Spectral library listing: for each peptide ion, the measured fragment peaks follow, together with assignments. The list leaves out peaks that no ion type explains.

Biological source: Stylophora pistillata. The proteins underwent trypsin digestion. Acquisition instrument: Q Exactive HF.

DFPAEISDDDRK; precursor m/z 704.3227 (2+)
120.0810 <57> [imm F]
129.1023 <52> [y1-H2O]
141.1023 <144> [int(PA-CO)]
147.1128 <25> [y1]
169.0973 <211> [int(PA)]
235.1078 <512> [a2]
263.1029 <91> [b2]
298.1396 <402> [int(PAE)]
303.2144 <113> [y2]
360.1554 <58> [b3]
411.2224 <97> [int(PAEI)]
418.2404 <214> [y3]
431.1924 <30> [b4]
480.2266 <41> [y8-H2O 2+]
524.7485 <78> [y9 2+]
533.2675 <107> [y4]
560.2336 <70> [b5]
564.2704 <71> [y10-H2O 2+]
564.7622 <23> [y10-NH3 2+]
573.2752 <999> [y10 2+]
613.2814 <38> [int(PAEISD)]
646.8090 <74> [y11 2+]
648.2955 <107> [y5]
673.3176 <24> [b6]
735.3272 <391> [y6]
848.4104 <304> [y7]
959.4441 <52> [y8-H2O]
977.4529 <271> [y8]
1048.4911 <326> [y9]
1127.5304 <38> [y10-H2O]
1145.5447 <414> [y10]
Match probability: 0.99

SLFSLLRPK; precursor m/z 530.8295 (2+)
112.0872 <28> [imm R-NH3]
120.0809 <708> [imm F]
129.1024 <94> [y1-H2O]
130.0864 <26> [y1-NH3]
147.1128 <45> [y1]
173.1284 <999> [a2]
201.1233 <507> [b2]
207.1132 <84> [int(FS-CO)]
233.1646 <41> [int(LF-CO)]
235.1077 <102> [int(FS)]
244.1653 <107> [y2]
261.1592 <30> [int(LF)]
313.7204 <29> [y5 2+]
330.1811 <56> [b3-H2O]
348.1912 <97> [b3]
357.2373 <34> [y6 2+]
400.2657 <115> [y3]
417.2123 <35> [b4-H2O]
421.7652 <24> [y7-H2O 2+]
430.7708 <187> [y7 2+]
435.2228 <28> [b4]
470.3077 <43> [int(SLLR)]
513.3508 <294> [y4]
626.4352 <270> [y5]
696.4398 <40> [y6-NH3]
713.4664 <815> [y6]
817.4920 <69> [b7]
842.5199 <54> [y7-H2O]
843.5082 <58> [y7-NH3]
860.5348 <772> [y7]
Match probability: 0.99

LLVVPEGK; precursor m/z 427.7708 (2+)
129.1022 <46> [y1-H2O]
130.0859 <20> [y1-NH3]
147.1124 <17> [y1]
171.1489 <37> [int(VV-CO)]
185.1644 <34> [int(LV-CO)]
186.1238 <12> [y2-H2O]
199.1076 <20> [int(PE-CO)]
199.1436 <26> [int(VV)]
199.1804 <643> [a2]
204.1340 <180> [y2]
213.1595 <34> [int(LV)]
227.1024 <83> [int(PE)]
227.1754 <313> [b2]
284.1235 <35> [int(PEG)]
315.1659 <16> [y3-H2O]
326.2434 <51> [b3]
333.1756 <23> [y3]
383.1926 <21> [int(VPEG)]
412.2184 <54> [y4-H2O]
430.2293 <999> [y4]
511.2856 <35> [y5-H2O]
529.2979 <229> [y5]
628.3662 <381> [y6]
741.4496 <106> [y7]
Match probability: 0.99

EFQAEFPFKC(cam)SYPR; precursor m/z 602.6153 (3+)
101.0713 <181> [imm Q]
102.0553 <101> [a1]
120.0809 <999> [imm F]
136.0754 <180> [imm Y]
173.0918 <82> [int(AE-CO)]
175.1188 <176> [y1]
201.0869 <98> [int(AE)]
217.1335 <190> [int(FP-CO)]
245.1283 <145> [int(FP)]
249.1231 <484> [a2]
259.1072 <366> [b2-H2O]
272.1707 <145> [y2]
276.1344 <161> [int(FQ)]
276.1703 <75> [int(FK)]
277.1179 <116> [b2]
373.2234 <165> [int(PFK)]
387.1654 <500> [b3-H2O]
458.2038 <157> [b4-H2O]
522.2664 <192> [y4]
527.7601 <937> [y8 2+]
656.8096 <80> [y10-H2O 2+]
665.8159 <99> [y10 2+]
682.2961 <501> [y5]
701.3348 <402> [y11 2+]
756.3561 <104> [y12-H2O 2+]
756.8501 <242> [y12-NH3 2+]
810.3977 <270> [y6]
957.4562 <168> [y7]
1054.5127 <815> [y8]
1201.5789 <125> [y9]
1330.6332 <70> [y10]
Match probability: 0.99

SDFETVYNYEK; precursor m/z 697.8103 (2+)
102.0550 <54> [imm E]
120.0807 <999> [imm F]
129.1022 <142> [y1-H2O]
130.0862 <49> [y1-NH3]
136.0755 <113> [imm Y]
147.1124 <150> [y1]
173.1282 <89> [int(TV-CO)]
175.0708 <112> [a2]
201.1232 <104> [int(TV)]
203.0659 <261> [b2]
235.1076 <78> [int(DF-CO)]
249.1228 <166> [int(FE-CO)]
258.1446 <57> [y2-H2O]
263.1022 <46> [int(DF)]
276.1549 <73> [y2]
277.1176 <266> [int(FE)]
278.1122 <110> [int(YN)]
350.1340 <153> [b3]
360.1551 <66> [int(FET-H2O)]
377.1812 <36> [int(VYN)]
378.1648 <62> [int(FET)]
439.2169 <162> [y3]
441.1763 <62> [int(YNY)]
479.1753 <46> [b4]
536.2339 <41> [y4-NH3]
553.2601 <185> [y4]
562.2120 <56> [b5-H2O]
580.2225 <39> [b5]
716.3226 <500> [y5]
815.3918 <220> [y6]
916.4393 <539> [y7]
1027.4766 <125> [y8-H2O]
1045.4813 <274> [y8]
1192.5493 <85> [y9]
Match probability: 0.99

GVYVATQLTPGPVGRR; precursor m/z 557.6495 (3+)
101.0712 <59> [imm Q]
129.1024 <426> [a2]
136.0757 <619> [imm Y]
143.1179 <326> [int(VA-CO)]
157.0973 <80> [b2]
169.1334 <231> [int(PV-CO)]
171.1130 <70> [int(VA)]
175.1190 <170> [y1]
197.1285 <97> [int(PV)]
230.1134 <40> [int(TQ)]
235.1441 <293> [int(VY-CO)]
263.1393 <91> [int(VY)]
320.1599 <174> [b3]
369.7225 <98> [y7 2+]
420.2458 <51> [y8 2+]
532.3045 <50> [y10-NH3 2+]
540.8167 <72> [y10 2+]
591.3408 <247> [y11 2+]
617.8527 <84> [y12-H2O 2+]
626.8594 <999> [y12 2+]
667.3892 <81> [y13-H2O 2+]
676.3940 <591> [y13 2+]
721.4094 <114> [y7-NH3]
738.4380 <112> [y7]
748.9191 <41> [b15 2+]
757.9249 <762> [y14 2+]
Match probability: 0.99